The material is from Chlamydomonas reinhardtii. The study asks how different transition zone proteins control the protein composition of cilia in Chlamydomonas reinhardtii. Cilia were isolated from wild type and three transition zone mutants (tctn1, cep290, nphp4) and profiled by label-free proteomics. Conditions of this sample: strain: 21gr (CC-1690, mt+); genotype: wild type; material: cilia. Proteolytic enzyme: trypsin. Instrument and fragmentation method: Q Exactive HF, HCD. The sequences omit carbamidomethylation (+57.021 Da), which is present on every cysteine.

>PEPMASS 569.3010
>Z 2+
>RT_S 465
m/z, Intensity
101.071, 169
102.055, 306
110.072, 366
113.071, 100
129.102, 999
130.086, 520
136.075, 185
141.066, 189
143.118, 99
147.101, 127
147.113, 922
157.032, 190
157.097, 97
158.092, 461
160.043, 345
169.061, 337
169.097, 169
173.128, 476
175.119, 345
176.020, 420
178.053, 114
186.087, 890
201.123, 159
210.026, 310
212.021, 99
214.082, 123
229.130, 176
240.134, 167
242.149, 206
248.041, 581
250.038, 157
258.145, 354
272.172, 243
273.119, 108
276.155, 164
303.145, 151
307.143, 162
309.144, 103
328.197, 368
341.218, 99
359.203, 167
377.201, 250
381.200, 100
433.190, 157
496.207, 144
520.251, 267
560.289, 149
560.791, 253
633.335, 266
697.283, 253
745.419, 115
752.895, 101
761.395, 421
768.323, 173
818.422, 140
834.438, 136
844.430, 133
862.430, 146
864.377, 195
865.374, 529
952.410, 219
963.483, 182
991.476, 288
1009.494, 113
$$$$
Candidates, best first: {"YRAELQTEK": "99%"}
Mods: none | Matched intensity: 39% | Bond coverage: 6 of 8 | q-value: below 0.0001 | Species: Chlamydomonas reinhardtii
Explained peaks: 101.071 is immonium Q, 102.055 is immonium E, 129.102 is y1-H2O, 130.086 is y1-NH3, 136.075 is immonium Y, 147.113 is y1, 258.145 is y2-H2O, 276.155 is y2, 303.145 is b2-NH3, 377.201 is y3, 381.200 is b6^2+, 520.251 is b4, 560.289 is parent-H2O^2+, 560.791 is parent-NH3^2+, 633.335 is b5, 761.395 is b6, 818.422 is y7, 844.430 is b7-H2O, 862.430 is b7, 963.483 is a8, 991.476 is b8